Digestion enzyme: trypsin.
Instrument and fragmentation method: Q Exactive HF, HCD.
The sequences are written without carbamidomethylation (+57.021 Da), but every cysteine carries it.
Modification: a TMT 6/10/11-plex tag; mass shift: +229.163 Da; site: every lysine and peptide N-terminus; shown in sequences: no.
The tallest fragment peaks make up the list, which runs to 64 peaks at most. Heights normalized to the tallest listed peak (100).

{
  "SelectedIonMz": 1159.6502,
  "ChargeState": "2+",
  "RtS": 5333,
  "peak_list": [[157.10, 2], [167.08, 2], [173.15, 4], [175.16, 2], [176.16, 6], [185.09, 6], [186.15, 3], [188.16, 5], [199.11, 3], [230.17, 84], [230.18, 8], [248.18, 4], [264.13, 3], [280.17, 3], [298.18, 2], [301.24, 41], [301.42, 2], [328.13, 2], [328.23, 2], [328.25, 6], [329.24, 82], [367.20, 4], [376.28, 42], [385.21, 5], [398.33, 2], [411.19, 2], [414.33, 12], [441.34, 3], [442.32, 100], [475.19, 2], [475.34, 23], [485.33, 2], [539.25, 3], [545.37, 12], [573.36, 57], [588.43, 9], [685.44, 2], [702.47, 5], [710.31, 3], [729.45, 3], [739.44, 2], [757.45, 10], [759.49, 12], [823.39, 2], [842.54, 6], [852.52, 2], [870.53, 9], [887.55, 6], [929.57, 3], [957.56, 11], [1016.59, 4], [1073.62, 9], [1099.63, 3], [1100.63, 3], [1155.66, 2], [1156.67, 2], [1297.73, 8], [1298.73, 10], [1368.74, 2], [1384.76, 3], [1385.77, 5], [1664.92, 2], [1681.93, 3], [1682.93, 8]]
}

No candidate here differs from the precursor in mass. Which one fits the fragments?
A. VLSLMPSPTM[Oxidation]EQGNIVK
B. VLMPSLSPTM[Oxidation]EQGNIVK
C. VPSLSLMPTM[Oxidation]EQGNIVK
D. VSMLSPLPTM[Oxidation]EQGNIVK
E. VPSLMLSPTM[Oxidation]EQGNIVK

(B)
Compare the matched b and y ions: 12 for A, 14 for B, 10 for C, 10 for D and 12 for E.

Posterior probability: 0.99
Peak annotations:
m/z 157.10: PS-CO internal
m/z 167.08: PS-H2O internal
m/z 185.09: PS internal
m/z 199.11: PT internal
m/z 230.17: intact tag
m/z 280.17: PSL-H2O internal
m/z 298.18: PSL internal
m/z 301.24: a1
m/z 329.24: b1
m/z 376.28: y1
m/z 385.21: PSLS internal
m/z 414.33: a2
m/z 442.32: b2
m/z 475.19: PTM[Oxidation]E internal
m/z 475.34: y2
m/z 545.37: a3
m/z 573.36: b3
m/z 588.43: y3
m/z 685.44: y4-NH3
m/z 702.47: y4
m/z 729.45: a5
m/z 739.44: b5-H2O
m/z 757.45: b5
m/z 759.49: y5
m/z 842.54: a6
m/z 852.52: b6-H2O
m/z 870.53: b6
m/z 887.55: y6
m/z 929.57: a7
m/z 957.56: b7
m/z 1016.59: y7
m/z 1099.63: y8-CH4SO
m/z 1100.63: y8-CH4SO iso1
m/z 1155.66: b9
m/z 1156.67: b9 iso1
m/z 1297.73: y10-CH4SO
m/z 1298.73: y10-CH4SO iso1
m/z 1384.76: y11-CH4SO
m/z 1385.77: y11-CH4SO iso1
m/z 1681.93: y14-CH4SO